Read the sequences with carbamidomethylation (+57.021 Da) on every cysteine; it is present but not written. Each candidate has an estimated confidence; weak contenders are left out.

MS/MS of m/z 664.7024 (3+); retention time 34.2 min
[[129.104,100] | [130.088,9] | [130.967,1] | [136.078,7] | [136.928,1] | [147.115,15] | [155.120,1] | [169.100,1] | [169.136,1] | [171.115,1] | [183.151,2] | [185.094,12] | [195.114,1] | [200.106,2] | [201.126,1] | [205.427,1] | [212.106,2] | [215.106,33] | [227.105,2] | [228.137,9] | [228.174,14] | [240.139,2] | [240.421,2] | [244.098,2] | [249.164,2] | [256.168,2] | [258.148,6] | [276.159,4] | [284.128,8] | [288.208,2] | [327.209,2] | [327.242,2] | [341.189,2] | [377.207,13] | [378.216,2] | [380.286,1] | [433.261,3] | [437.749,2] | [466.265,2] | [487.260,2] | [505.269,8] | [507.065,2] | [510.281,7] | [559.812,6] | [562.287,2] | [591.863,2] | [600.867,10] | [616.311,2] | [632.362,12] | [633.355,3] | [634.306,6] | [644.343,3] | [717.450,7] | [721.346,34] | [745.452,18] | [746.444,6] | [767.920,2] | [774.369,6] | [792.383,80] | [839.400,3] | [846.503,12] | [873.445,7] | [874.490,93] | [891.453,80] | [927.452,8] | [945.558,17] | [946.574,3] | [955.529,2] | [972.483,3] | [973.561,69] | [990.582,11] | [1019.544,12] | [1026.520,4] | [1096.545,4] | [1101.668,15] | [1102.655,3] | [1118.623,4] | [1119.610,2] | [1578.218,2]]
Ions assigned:
- y1 +K, 147.12
- y2 +E, 276.16
- y3 +T, 377.21
- y4 +Q, 505.27
- y5 +E, 634.31
- y6 +S, 721.35
- y7 +A, 792.38
- y8 +V, 891.45
- y9 +K, 1019.54
- y9(2+), 510.28
- y10 +V, 1118.62
- y10(2+), 559.81
- b3 +LYR, 433.26
- b5 +AQ, 632.36
- b6 +L, 745.45
- b7 +E, 874.49
- b7(2+), 437.75
- b8 +V, 973.56
- b9 +K, 1101.67
- b10(2+) +V, 600.87
- y1-H2O, 129.10
- y1-NH3, 130.09
- y2-H2O, 258.15
- y4-H2O, 487.26
- y7-H2O, 774.37
- y8-H2O, 873.45
- b10-H2O(2+), 591.86
- a2, 249.16
- a6, 717.45
- a8, 945.56
- int(VA), 171.12
- int(AQ), 200.11
- int(VK), 228.17
- int(VKV), 327.24
- imm(Y), 136.08
Peptide: LYRAQLEVKVASEQTEK (99%)
Mods: none
Cleavages seen: 13 of 16
Stretches of unproven order: L1-R3, A4-Q5

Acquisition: The biological source of the sample is Homo sapiens. Enzyme: trypsin. Dissociation method: HCD.